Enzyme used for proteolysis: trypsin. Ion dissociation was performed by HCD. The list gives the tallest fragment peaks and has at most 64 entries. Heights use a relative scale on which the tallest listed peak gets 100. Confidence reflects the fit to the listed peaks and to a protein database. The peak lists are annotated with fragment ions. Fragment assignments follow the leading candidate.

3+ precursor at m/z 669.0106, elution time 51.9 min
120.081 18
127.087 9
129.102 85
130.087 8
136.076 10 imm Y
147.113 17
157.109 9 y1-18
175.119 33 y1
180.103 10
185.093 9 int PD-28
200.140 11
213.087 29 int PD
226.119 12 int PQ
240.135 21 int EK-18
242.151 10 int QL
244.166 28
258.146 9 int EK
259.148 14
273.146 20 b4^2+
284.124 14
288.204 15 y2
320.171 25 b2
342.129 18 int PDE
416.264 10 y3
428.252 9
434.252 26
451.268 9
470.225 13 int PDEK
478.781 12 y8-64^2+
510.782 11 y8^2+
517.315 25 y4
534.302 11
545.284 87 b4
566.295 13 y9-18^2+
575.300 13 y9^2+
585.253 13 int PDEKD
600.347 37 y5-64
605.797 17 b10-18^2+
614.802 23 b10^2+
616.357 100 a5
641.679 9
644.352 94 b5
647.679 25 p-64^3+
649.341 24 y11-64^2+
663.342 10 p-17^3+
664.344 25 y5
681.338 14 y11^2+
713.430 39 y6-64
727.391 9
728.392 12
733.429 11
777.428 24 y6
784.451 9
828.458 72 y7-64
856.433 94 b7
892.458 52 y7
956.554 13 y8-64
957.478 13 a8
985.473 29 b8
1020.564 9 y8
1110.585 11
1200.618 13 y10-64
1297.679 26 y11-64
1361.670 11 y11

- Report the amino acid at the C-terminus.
  Residue: arginine (R).

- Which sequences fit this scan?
  RYPQVPDEKDLM(ox)TQLR
Certainty: almost certain
Other possibilities: none

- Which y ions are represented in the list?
  y1, y2, y3, y4, y5, y6, y7, y8, y9 and y11.

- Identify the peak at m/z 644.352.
  The ion at m/z 644.352 is b5, corresponding to the first 5 residues (RYPQV), charge 1+.

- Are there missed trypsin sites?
  2, C-terminal to R1 and K9.

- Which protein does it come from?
  Leucine-rich repeat and calponin homology domain-containing protein 4 (LRCH4, O75427), residues 530 to 545.